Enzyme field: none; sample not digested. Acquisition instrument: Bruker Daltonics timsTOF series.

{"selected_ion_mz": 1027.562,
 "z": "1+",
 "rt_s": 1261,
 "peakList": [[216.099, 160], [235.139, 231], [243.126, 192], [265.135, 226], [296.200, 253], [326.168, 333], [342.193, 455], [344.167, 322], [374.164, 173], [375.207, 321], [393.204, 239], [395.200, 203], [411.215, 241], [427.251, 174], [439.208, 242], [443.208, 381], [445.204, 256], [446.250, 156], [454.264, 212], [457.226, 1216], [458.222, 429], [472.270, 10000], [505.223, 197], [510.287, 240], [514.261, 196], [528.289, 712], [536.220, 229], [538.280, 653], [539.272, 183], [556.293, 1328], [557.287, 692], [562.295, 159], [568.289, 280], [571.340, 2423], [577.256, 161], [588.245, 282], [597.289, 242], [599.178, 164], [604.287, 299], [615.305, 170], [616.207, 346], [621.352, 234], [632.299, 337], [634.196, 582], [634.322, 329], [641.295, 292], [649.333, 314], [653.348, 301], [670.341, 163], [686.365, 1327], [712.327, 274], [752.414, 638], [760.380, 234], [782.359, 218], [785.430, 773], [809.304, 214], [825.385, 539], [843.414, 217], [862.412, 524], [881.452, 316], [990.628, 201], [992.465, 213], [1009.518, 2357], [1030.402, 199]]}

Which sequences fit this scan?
{"EIVDVPVEK": 0.99}

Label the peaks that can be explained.
243.126 = b2+ | 326.168 = int. PVE | 342.193 = b3+ | 411.215 = int. VDVP | 427.251 = int. IVDV | 439.208 = b4-H2O+ | 454.264 = y4-H2O+ | 457.226 = b4+ | 458.222 = b4+ isotope | 472.270 = y4+ | 538.280 = b5-H2O+ | 556.293 = b5+ | 557.287 = b5+ isotope | 571.340 = y5+ | 653.348 = b6+ | 686.365 = y6+ | 752.414 = b7+ | 785.430 = y7+ | 881.452 = b8+

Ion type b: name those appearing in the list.
b2, b3, b4, b5, b6, b7 and b8.